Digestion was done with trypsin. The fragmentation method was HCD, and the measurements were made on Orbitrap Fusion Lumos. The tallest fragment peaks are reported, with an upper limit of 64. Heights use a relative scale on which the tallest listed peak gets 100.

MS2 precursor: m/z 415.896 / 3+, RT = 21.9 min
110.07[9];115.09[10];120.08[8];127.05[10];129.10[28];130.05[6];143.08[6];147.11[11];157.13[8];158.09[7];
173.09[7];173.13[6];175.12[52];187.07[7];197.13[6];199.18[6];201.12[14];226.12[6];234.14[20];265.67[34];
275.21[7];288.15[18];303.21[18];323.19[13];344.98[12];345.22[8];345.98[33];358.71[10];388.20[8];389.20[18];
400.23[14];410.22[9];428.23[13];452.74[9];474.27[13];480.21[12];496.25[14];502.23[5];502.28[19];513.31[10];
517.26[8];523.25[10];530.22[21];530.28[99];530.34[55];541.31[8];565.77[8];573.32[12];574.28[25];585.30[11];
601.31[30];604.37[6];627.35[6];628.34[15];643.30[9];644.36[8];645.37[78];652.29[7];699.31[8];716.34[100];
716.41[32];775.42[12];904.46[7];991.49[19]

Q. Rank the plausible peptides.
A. RMELADLNKR
Chance of being right: 0.99

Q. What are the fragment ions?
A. b6 at 716.34, b4 at 530.28, y5 at 645.37, y4 at 530.34, y1 at 175.12, y4++ at 265.67, y6 at 716.41, b5 at 601.31, a4 at 502.28, a3 at 389.20, y2 at 303.21, b2 at 288.15, y5-NH3 at 628.34, y3-NH3 at 400.23, y5++ at 323.19, a5 at 573.32, y6++ at 358.71, y4-NH3 at 513.31, p-NH3+++ at 410.22, b6-NH3 at 699.31, internal-AD at 187.07, y1-NH3 at 158.09, y5-H2O at 627.35

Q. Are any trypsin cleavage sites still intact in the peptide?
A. Total missed: 2 (after R1 and K9).

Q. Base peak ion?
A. Peak m/z 716.34 -> b6: the first 6 residues (RMELAD), charge 1+.

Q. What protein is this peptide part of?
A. Sterol regulatory element-binding protein cleavage-activating protein (SCAP, Q12770), residues 446 to 455.